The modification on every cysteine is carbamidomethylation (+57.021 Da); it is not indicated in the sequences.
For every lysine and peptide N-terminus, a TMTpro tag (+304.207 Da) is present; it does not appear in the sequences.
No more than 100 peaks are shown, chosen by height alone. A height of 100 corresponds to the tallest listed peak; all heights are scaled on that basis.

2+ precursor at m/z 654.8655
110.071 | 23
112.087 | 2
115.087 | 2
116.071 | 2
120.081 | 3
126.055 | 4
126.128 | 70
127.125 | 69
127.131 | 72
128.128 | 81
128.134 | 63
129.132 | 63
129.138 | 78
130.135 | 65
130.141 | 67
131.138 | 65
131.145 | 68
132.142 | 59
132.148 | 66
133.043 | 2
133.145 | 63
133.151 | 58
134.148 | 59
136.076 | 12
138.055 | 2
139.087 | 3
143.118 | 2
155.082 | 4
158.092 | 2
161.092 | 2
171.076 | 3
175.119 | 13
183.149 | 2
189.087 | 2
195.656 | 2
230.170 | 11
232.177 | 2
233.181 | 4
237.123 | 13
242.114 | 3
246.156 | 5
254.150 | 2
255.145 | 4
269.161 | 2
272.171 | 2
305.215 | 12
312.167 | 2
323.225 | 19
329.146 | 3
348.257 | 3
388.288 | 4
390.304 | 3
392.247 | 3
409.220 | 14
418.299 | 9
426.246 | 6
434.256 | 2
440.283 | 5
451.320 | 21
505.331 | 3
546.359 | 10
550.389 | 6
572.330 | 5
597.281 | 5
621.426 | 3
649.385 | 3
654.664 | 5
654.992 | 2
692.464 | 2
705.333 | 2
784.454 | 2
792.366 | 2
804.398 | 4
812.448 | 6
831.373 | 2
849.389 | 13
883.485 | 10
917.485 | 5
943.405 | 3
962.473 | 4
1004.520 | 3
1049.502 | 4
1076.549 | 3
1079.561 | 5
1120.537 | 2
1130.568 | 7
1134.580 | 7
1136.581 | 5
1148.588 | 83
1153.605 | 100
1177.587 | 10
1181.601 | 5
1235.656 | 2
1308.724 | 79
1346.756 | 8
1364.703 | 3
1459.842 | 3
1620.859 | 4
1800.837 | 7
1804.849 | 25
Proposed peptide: SLGSYAPGPR
Certainty: 0.90
Calculated mass: 1307.7158 Da | Mass error: +0.5 ppm | Protein match: SH3 and multiple ankyrin repeat domains protein 2 (Shank2, Q9QX74) | Protein positions: 84-93 | Taxon: Rattus norvegicus | Precursor neutral mass: 1307.716 Da | Residues the ladder does not order: G3-S4, P7-G8
Assignments: imm(R-NH3) at 112.09, reporter at 126.13, reporter at 127.13, reporter at 127.13, reporter at 128.13, reporter at 128.13, reporter at 129.13, reporter at 129.14, reporter at 130.14, reporter at 130.14, reporter at 131.14, reporter at 131.15, reporter at 132.14, reporter at 132.15, reporter at 133.15, reporter at 133.15, reporter at 134.15, imm(Y) at 136.08, y1-NH3 at 158.09, y1 at 175.12, y2-NH3 at 255.15, y2 at 272.17, cleaved tag at 305.22, y3-NH3 at 312.17, b1 at 392.25, y4-NH3 at 409.22, y4 at 426.25, b2 at 505.33, b4 at 649.39, a5 at 784.45, y8 at 804.40, b5 at 812.45, b6 at 883.49, y9 at 917.49, precursor at 1308.72

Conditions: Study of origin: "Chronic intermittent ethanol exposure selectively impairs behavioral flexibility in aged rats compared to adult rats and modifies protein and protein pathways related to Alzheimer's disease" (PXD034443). The sample under study is from Rattus norvegicus. Experimental condition: material: hippocampus; time: young adult (8 weeks old at start); tmt mix: ethanol gavage and water gavage rats; fraction: 5. Digestion of the proteins employed trypsin. Instrument: Q Exactive HF.